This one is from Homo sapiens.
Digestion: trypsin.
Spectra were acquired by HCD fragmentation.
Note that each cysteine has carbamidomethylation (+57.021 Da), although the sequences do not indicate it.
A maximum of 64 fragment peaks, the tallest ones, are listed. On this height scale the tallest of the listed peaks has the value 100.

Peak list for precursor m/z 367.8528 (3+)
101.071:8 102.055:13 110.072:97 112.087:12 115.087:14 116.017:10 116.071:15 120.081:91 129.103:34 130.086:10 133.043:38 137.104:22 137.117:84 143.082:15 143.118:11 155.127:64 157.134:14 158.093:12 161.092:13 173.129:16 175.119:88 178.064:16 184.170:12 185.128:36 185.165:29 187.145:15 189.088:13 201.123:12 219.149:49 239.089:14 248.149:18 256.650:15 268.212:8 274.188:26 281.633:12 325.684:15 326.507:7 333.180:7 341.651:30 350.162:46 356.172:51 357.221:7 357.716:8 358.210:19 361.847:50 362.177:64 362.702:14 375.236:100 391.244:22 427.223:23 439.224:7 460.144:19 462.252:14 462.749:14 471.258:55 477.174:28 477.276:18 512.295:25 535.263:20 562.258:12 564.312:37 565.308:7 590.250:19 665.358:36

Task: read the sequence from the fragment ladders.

The precursor at m/z 367.8528 with charge 3+ has a neutral mass of 1100.537 Da.

y series, read from the C-terminus, beginning at water plus a proton (19.018):
y1 175.119: +156.101 = R
y2 274.188: +99.069 = V
y3 375.236: +101.048 = T
y4 512.295: +137.059 = H
Subtracting the last y ion from MH+: 589.25 = a gap, not read here

For the b series, read from the N-terminus and start from a proton (1.007):
b ion 477.174: +476.167 = a gap, not read here
b ion 590.250: +113.076 = L/I

Partial sequence: (476.167 Da)LHTVR. L stands for leucine or isoleucine, which have the same mass.

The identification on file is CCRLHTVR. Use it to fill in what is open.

476.167 = C[Carbamidomethyl]C[Carbamidomethyl]R (calculated 476.162)
Total: 1100.533 Da calculated, 1100.537 Da from the precursor.

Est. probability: 0.99
Fragment annotation: 110.072: immonium H | 112.087: immonium R-17 | 133.043: a1 | 158.093: y1-17 | 173.129: internal TV-28 | 175.119: y1 | 201.123: internal TV | 239.089: b3^2 | 256.650: y4^2 | 274.188: y2 | 357.221: y3-18 | 358.210: y3-17 | 361.847: prec-18^3 | 362.177: prec-17^3 | 375.236: y3 | 391.244: y6^2 | 460.144: b3-17 | 462.252: y7-18^2 | 462.749: y7-17^2 | 471.258: y7^2 | 477.174: b3 | 512.295: y4 | 562.258: a4 | 590.250: b4